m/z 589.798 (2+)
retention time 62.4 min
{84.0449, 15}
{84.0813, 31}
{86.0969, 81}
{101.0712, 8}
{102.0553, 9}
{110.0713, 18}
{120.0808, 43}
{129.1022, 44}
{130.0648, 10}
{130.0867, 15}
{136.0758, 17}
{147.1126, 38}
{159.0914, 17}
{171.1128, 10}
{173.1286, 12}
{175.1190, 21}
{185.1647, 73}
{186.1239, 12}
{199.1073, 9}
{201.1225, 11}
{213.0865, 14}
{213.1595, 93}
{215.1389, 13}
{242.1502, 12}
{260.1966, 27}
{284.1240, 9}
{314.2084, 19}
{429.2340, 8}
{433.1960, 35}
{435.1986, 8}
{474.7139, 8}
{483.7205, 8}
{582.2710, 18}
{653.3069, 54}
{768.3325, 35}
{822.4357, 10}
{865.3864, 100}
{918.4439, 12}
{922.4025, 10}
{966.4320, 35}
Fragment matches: -
Best match: unidentified
Neutral mass: 1177.581 Da

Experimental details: Organism of origin: Homo sapiens. Sample details: material: depleted plasma; treatment: adalimumab; clinical group: axial spondyloarthritis, non-responder. Digested with trypsin. The mass spectrometer was Q Exactive HF.